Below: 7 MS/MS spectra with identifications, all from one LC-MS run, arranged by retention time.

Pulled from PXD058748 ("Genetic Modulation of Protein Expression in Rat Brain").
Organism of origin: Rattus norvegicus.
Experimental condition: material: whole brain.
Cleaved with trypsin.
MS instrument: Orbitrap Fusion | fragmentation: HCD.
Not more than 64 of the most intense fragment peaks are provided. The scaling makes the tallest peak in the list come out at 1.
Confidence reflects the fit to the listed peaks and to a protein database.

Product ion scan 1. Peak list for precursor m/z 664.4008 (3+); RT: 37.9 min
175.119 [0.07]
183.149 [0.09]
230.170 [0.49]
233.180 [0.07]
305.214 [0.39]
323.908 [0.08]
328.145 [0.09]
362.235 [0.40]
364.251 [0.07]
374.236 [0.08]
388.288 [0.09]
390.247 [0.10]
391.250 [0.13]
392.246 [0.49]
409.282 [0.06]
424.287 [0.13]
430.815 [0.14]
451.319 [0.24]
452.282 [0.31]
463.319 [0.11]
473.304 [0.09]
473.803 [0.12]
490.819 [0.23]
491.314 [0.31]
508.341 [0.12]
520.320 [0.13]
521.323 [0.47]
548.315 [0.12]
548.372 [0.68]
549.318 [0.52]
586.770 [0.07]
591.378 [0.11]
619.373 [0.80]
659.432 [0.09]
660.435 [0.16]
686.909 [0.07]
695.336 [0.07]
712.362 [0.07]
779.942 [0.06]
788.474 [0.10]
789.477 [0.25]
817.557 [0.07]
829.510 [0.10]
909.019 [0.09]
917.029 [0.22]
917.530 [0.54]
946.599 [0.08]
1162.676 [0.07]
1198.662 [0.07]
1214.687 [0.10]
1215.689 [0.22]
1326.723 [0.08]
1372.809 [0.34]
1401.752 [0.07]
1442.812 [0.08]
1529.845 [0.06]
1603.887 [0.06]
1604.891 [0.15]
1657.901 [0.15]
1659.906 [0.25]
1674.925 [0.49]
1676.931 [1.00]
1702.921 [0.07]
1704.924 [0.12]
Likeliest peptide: [+304.2071]-SVQPISEERIPK[+304.2071]
Confidence: high, 90%
Assigned peaks: 619.373 [b3], 548.372 [y2], 392.246 [b1], 305.214 [whole tag], 1372.809 [y9], 491.314 [b2], 451.319 [y1], 473.803 [y5++], 463.319 [a2], 591.378 [a3], 829.510 [b5], 473.304 [b2-H2O], 946.599 [y5], 686.909 [y9++], 712.362 [internal-PISEER], 364.251 [a1], 817.557 [y4], 1162.676 [y7], 409.282 [y4++]

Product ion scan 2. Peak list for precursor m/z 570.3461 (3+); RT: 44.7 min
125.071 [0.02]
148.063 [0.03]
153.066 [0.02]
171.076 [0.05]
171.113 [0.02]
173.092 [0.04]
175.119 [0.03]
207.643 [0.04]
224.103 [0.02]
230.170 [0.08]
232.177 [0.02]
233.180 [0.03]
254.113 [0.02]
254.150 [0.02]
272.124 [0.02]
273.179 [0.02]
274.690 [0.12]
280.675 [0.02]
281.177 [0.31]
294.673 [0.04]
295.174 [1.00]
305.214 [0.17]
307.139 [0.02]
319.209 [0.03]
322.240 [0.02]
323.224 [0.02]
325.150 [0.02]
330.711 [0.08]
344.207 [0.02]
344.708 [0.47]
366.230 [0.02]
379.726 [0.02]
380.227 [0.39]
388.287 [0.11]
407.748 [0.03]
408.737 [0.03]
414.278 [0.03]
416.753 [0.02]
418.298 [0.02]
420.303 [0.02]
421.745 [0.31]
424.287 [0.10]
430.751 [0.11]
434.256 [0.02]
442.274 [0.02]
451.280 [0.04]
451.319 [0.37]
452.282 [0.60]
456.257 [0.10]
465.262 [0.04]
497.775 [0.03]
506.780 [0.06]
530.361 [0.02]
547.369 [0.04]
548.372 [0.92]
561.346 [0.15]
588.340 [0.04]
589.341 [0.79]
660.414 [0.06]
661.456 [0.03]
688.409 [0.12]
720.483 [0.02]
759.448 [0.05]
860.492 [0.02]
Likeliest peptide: [+304.2071]-FHVATSTLPK[+304.2071]
Confidence: very high, 99%
Assigned peaks: 295.174 [b2++], 548.372 [y2], 589.341 [b2], 452.282 [b1], 344.708 [b3++], 380.227 [b4++], 451.319 [y1], 421.745 [b5-H2O++], 305.214 [whole tag], 561.346 [a2], 688.409 [b3], 274.690 [y2++], 430.751 [b5++], 424.287 [a1], 660.414 [a3], 759.448 [b4], 173.092 [internal-AT], 465.262 [b6-H2O++], 661.456 [y3], 530.361 [y2-H2O], 171.113 [internal-VA], 860.492 [b5]

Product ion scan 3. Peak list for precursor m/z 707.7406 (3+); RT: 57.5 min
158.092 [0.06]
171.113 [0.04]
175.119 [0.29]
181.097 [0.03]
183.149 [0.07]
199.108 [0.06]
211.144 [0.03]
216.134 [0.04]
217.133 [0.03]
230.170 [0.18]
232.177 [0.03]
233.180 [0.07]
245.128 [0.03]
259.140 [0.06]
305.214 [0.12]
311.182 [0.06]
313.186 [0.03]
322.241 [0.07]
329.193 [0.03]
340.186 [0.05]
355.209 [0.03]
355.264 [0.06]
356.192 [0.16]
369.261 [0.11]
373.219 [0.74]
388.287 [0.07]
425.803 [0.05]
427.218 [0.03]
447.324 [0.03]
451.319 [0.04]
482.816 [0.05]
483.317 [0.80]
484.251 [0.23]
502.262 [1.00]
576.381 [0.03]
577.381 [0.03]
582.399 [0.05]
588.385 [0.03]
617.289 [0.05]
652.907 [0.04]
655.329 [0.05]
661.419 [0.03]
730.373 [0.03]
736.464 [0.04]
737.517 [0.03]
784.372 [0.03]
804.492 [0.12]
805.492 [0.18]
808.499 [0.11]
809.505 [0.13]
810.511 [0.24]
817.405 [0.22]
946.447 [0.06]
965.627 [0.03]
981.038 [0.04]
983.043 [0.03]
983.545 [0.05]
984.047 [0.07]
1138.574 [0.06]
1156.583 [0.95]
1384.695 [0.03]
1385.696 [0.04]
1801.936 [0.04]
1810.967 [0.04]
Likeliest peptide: [+304.2071]-K[+304.2071]LDPLESLDEPTR
Confidence: very high, 99%
Assigned peaks: 502.262 [y4], 1156.583 [y10], 483.317 [b3++], 373.219 [y3], 175.119 [y1], 484.251 [y4-H2O], 817.405 [y7], 356.192 [y3-NH3], 305.214 [whole tag], 369.261 [b1++], 183.149 [internal-PL-CO], 259.140 [y2-NH3], 199.108 [internal-PT], 158.092 [y1-NH3], 946.447 [y8], 1138.574 [y10-H2O], 340.186 [internal-PLE], 617.289 [y5], 425.803 [b2++], 655.329 [internal-PLESLD], 652.907 [b6++], 1385.696 [y12 iso1], 171.113 [internal-PT-CO], 965.627 [b3], 211.144 [internal-PL], 730.373 [y6], 427.218 [internal-PLES], 355.209 [y3-H2O], 588.385 [b5++], 181.097 [internal-PT-H2O], 1384.695 [y12], 737.517 [b1]

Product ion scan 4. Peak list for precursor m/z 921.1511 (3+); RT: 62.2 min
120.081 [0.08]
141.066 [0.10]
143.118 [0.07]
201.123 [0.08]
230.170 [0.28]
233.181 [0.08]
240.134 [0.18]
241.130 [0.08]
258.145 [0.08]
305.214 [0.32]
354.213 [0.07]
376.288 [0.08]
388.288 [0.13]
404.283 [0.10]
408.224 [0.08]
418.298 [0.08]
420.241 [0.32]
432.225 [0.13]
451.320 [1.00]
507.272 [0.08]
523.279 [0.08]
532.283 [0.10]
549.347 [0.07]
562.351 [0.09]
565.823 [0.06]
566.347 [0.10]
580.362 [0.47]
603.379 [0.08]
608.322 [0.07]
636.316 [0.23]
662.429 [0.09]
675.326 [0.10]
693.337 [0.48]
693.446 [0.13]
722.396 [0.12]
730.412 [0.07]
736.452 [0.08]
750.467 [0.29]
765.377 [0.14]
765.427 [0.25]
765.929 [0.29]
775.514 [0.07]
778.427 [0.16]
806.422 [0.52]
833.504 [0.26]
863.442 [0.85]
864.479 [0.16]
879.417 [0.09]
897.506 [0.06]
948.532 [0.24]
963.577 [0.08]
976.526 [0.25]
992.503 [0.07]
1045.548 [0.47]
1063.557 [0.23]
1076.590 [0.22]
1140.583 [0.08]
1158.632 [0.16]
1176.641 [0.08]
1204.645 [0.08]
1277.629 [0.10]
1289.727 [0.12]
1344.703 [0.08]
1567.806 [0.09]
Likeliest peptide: [+304.2071]-DSEGLGISIIGM[+15.9949]GAGADM[+15.9949]GLEK[+304.2071]
Confidence: high, 90%
Assigned peaks: 451.320 [y1], 863.442 [b6], 806.422 [b5], 693.337 [b4], 1045.548 [b8-H2O], 580.362 [y2], 420.241 [b1], 305.214 [whole tag], 750.467 [y4], 833.504 [y5-CH4SO], 976.526 [b7], 948.532 [a7], 1063.557 [b8], 636.316 [b3], 1076.590 [y8-CH4SO], 240.134 [internal-GIS-H2O], 1158.632 [b9-H2O], 778.427 [a5], 693.446 [y3], 1289.727 [b10], 675.326 [b4-H2O], 562.351 [y2-H2O], 507.272 [b2], 1140.583 [y8], 1176.641 [b9], 258.145 [internal-GIS], 1204.645 [y10-CH4SO], 201.123 [internal-IS], 608.322 [a3], 897.506 [y5]

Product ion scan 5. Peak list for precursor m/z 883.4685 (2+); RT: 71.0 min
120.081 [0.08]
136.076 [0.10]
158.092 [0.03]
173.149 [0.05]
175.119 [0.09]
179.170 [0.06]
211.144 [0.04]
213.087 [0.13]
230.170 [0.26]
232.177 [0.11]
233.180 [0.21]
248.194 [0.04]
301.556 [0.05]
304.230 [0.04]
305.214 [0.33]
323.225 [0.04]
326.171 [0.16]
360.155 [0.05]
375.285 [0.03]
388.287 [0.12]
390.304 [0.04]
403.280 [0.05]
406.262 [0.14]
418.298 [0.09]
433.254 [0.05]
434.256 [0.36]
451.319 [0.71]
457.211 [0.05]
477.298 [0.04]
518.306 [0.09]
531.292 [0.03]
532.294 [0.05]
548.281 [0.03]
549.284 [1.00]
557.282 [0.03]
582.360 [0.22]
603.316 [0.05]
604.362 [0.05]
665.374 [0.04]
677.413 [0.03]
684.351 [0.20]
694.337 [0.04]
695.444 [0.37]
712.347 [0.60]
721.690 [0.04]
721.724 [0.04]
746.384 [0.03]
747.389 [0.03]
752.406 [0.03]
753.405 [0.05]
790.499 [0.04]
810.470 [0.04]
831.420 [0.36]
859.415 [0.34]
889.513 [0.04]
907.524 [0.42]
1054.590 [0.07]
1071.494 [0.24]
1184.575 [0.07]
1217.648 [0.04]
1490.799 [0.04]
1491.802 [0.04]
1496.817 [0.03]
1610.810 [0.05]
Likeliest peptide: [+304.2071]-EDYFPDLMK[+304.2071]
Confidence: very high, 99%
Assigned peaks: 549.284 [b2], 451.319 [y1], 712.347 [b3], 907.524 [y5], 695.444 [y3], 831.420 [a4], 434.256 [b1], 859.415 [b4], 305.214 [whole tag], 1071.494 [b6], 582.360 [y2], 684.351 [a3], 326.171 [internal-PDL], 406.262 [a1], 213.087 [internal-PD], 136.076 [imm Y], 120.081 [imm F], 1054.590 [y6], 1184.575 [b7], 360.155 [internal-FPD], 457.211 [internal-PDLM], 1217.648 [y7], 810.470 [y4], 889.513 [y5-H2O], 694.337 [b3-H2O]

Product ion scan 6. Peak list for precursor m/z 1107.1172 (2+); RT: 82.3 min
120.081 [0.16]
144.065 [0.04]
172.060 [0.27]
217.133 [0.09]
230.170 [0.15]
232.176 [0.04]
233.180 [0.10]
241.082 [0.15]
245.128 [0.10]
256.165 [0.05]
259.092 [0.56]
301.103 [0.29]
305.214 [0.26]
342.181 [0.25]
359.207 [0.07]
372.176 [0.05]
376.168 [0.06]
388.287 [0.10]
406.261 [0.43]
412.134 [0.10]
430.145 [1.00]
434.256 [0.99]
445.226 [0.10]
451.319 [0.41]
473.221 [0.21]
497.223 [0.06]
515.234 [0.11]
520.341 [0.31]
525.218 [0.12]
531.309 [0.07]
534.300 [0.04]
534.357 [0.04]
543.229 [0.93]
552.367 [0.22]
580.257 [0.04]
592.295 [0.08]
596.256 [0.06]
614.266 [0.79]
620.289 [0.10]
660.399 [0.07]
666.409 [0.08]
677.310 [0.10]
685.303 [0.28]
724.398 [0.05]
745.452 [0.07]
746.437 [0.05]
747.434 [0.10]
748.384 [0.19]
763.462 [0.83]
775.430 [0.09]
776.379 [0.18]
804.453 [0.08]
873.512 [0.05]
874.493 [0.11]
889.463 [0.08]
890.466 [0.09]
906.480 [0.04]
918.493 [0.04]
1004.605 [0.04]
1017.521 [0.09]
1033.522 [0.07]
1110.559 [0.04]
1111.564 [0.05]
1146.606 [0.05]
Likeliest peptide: [+304.2071]-EPPFMFGVLQPNTK[+304.2071]
Confidence: very high, 99%
Assigned peaks: 434.256 [b1], 763.462 [y4], 406.261 [a1], 451.319 [y1], 305.214 [whole tag], 342.181 [internal-PPF], 552.367 [y2], 473.221 [internal-PPFM], 120.081 [imm F], 874.493 [y5-NH3], 677.310 [internal-PPFMFG], 620.289 [internal-PPFMF], 747.434 [a4], 775.430 [b4], 666.409 [y3], 745.452 [y4-H2O], 531.309 [b2], 376.168 [internal-PFM], 1111.564 [b7 iso1], 746.437 [y4-NH3], 873.512 [y5-H2O], 534.357 [y2-H2O], 580.257 [internal-PFMFG], 1004.605 [y6], 1110.559 [b7]

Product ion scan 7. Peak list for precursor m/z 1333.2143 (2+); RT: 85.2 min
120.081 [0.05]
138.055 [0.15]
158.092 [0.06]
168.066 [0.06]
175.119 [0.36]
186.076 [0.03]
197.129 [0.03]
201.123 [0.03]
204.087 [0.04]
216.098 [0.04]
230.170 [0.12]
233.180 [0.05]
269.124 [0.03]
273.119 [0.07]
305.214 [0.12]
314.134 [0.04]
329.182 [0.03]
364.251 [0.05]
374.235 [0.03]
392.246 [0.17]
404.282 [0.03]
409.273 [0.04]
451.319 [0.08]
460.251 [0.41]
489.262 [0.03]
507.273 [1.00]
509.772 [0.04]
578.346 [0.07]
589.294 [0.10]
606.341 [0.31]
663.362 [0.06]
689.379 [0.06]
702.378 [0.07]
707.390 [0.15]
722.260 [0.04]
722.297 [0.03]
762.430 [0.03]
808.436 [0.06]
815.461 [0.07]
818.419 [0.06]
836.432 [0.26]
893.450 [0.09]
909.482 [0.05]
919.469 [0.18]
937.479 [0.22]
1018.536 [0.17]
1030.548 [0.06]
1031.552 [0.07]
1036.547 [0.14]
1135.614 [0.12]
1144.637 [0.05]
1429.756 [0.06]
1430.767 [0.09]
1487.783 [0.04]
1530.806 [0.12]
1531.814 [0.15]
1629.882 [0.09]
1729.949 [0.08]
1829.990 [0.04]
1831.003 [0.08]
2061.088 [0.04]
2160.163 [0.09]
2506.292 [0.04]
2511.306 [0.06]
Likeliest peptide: [+304.2071]-SDVTETVVTGTQLSQLIEGLDR
Confidence: very high, 99%
Assigned peaks: 507.273 [b2], 460.251 [y4], 175.119 [y1], 606.341 [b3], 836.432 [b5], 937.479 [b6], 919.469 [b6-H2O], 392.246 [b1], 1018.536 [b7-H2O], 1531.814 [y14 iso1], 707.390 [b4], 1036.547 [b7], 1135.614 [b8], 1530.806 [y14], 305.214 [whole tag], 589.294 [y5], 1629.882 [y15], 1430.767 [y13 iso1], 1831.003 [y17 iso1], 273.119 [y2-NH3], 578.346 [a3], 815.461 [y7], 702.378 [y6], 1031.552 [y9 iso1], 1429.756 [y13], 158.092 [y1-NH3], 1030.548 [y9], 808.436 [a5], 818.419 [b5-H2O], 689.379 [b4-H2O], 909.482 [a6], 364.251 [a1], 1829.990 [y17], 216.098 [internal-SQ], 201.123 [internal-VT], 489.262 [b2-H2O], 329.182 [internal-QLS]